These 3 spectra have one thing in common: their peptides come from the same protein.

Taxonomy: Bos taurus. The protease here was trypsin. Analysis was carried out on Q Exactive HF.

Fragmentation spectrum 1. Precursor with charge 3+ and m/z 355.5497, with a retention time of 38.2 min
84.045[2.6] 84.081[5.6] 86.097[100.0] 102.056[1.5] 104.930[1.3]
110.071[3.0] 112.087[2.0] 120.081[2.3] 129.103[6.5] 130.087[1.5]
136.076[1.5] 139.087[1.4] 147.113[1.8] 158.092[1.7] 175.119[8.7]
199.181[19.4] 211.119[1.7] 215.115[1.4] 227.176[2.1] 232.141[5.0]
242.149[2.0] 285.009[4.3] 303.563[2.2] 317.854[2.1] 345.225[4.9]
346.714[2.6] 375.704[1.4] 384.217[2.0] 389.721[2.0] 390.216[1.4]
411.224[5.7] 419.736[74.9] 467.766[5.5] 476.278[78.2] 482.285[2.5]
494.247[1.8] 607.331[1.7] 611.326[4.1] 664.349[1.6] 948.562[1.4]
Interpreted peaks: 175.12 is y1 +R, 232.14 is y2 +G, 345.23 is y3 +I, 482.29 is y4 +H, 611.33 is y5 +E, 384.22 is y6^2 +R, 419.74 is y7^2 +A, 476.28 is y8^2 +I, 317.85 is y8^3, 227.18 is b2 +II, 158.09 is y1-NH3, 215.12 is y2-NH3, 375.70 is y6-NH3^2, 411.22 is y7-NH3^2, 467.77 is y8-NH3^2, 199.18 is a2, 494.25 is int. AREH, 84.05 is Imm-E-H2O, 86.10 is Imm-L/I, 102.06 is Imm-E, 110.07 is Imm-H, 112.09 is Imm-R-NH3
Candidate: IIAREHIGR (99%)

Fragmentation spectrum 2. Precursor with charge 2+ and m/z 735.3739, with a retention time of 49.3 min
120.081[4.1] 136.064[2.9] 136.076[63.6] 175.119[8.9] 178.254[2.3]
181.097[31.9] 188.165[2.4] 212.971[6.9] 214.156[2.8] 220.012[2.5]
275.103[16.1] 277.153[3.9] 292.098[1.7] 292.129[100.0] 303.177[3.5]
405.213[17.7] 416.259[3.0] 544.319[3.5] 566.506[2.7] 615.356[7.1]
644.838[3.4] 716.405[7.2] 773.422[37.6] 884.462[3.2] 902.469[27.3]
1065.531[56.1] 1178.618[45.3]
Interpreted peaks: 175.12 is y1 +R, 303.18 is y2 +Q, 416.26 is y3 +I, 544.32 is y4 +Q, 615.36 is y5 +A, 716.41 is y6 +T, 773.42 is y7 +G, 902.47 is y8 +E, 1065.53 is y9 +Y, 1178.62 is y10 +I, 292.13 is b2 +YQ, 405.21 is b3 +I, 884.46 is y8-H2O, 644.84 is y11-H2O^2, 275.10 is b2-NH3, 277.15 is int. IY, 136.08 is Imm-Y
Candidate: YQIYEGTAQIQR (99%)

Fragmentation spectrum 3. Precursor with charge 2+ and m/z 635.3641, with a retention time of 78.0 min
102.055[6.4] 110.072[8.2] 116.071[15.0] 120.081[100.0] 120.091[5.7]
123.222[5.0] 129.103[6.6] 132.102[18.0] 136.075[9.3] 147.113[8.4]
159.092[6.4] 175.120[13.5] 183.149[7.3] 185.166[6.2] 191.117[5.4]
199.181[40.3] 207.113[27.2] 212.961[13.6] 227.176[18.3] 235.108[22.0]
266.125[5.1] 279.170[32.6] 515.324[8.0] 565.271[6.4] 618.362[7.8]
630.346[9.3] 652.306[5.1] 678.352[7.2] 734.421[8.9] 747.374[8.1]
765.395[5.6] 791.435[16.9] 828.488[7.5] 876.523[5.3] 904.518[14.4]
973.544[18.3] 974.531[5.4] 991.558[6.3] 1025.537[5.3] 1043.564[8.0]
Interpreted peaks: 132.10 is y1 +L, 279.17 is y2 +F, 227.18 is b2 +LL, 734.42 is b6, 791.44 is b7 +G, 904.52 is b8 +I, 991.56 is b9 +S, 1025.54 is y9-H2O, 973.54 is b9-H2O, 974.53 is b9-NH3, 199.18 is a2, 207.11 is int. SF-CO, 235.11 is int. SF, 266.13 is int. HQ, 102.06 is Imm-E, 110.07 is Imm-H, 120.08 is Imm-F
Candidate: LLIEHQGISFL (99%)

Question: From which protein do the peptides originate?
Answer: Medium-chain specific acyl-CoA dehydrogenase, mitochondrial (ACADM, Q3SZB4).

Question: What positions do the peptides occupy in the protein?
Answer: LLIEHQGISFL (312-322), YQIYEGTAQIQR (397-408), IIAREHIGR (410-418).

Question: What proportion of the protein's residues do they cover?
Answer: Covered: 32 of 421 residues = 8%.